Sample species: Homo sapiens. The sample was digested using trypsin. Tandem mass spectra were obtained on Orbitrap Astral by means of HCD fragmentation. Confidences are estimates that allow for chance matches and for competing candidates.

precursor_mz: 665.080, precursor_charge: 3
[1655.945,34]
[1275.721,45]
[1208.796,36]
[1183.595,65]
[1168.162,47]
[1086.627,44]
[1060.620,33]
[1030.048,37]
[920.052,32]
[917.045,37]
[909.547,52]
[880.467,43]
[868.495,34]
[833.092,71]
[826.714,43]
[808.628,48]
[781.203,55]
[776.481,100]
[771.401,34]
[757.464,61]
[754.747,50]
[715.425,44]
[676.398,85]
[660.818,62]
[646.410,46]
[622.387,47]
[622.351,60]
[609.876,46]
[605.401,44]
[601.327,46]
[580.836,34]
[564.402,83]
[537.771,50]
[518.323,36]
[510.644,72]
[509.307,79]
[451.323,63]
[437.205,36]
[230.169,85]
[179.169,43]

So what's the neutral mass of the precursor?
Subtract 1.00728 from the m/z and multiply the result by 3: 1992.218 Da.

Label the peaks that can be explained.
y1 = 451.323, y2 = 564.402, y4 = 776.481, y5 = 1208.796, b2 = 509.307, b3 = 622.387, b7++ = 715.425

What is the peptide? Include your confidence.
[TMTpro]-GFIYK[TMTpro]PDLK[TMTpro]
Assignment confidence: confident, 99%